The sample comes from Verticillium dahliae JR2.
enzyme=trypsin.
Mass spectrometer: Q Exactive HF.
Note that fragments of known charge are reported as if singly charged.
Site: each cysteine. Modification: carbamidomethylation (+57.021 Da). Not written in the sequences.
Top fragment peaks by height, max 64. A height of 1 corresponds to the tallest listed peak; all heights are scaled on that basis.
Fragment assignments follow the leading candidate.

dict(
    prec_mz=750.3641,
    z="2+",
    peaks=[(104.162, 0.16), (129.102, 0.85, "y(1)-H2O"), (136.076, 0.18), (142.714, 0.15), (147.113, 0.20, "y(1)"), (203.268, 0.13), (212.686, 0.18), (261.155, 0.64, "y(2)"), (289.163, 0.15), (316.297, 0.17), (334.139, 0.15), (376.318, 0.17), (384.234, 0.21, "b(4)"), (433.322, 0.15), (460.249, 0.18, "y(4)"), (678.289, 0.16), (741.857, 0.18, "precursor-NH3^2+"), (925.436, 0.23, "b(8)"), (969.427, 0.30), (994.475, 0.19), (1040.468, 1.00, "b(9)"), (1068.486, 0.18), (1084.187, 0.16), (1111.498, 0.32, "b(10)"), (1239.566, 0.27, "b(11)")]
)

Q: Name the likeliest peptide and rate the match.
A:
#1 AGVRPEWEDAQNK | almost certain

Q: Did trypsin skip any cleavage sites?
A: None were missed.

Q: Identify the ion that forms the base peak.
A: The signal at m/z 1040.468 is annotated b(9): the first 9 residues (AGVRPEWED), charge 1+.